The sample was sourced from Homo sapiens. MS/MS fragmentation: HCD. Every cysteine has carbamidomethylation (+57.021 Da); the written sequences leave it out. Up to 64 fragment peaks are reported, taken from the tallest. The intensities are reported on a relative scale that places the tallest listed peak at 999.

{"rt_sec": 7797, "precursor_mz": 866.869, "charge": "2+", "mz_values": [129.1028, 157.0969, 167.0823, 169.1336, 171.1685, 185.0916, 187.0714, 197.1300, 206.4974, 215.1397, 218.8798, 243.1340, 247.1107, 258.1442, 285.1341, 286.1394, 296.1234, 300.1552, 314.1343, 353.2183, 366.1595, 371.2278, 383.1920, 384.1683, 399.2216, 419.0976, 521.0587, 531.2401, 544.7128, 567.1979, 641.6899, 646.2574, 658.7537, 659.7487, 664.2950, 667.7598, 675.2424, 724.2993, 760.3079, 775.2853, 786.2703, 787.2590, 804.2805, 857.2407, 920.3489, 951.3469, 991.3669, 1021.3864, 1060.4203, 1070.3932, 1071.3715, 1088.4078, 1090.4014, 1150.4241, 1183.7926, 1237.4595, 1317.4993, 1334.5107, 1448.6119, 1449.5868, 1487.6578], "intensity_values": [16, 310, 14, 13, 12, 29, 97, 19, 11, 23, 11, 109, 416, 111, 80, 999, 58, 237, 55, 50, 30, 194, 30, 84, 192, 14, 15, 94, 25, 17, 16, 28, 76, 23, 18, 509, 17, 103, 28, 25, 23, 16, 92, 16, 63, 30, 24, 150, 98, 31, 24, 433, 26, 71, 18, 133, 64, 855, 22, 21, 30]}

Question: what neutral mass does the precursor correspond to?
In daltons, 1731.723, from (m/z − 1.00728) × 2.

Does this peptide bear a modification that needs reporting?
The answer is no.

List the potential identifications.
1. VGELPSETCNDFHPM | firm, 99%

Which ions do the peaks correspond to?
129.1028  a2
157.0969  b2
167.0823  int PS-H2O
185.0916  int PS
187.0714  int GE
215.1397  int EL-CO
243.1340  int EL
247.1107  y2
258.1442  a3
285.1341  int FH
286.1394  b3
296.1234  int PSE-H2O
300.1552  int GEL
314.1343  int PSE
366.1595  y3-H2O
371.2278  a4
384.1683  y3
399.2216  b4
531.2401  y4
658.7537  y11-H2O^2+
667.7598  y11^2+
724.2993  y12^2+
760.3079  y6
1021.3864  y8
1150.4241  y9
1237.4595  y10
1334.5107  y11

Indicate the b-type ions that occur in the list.
b2, b3 and b4.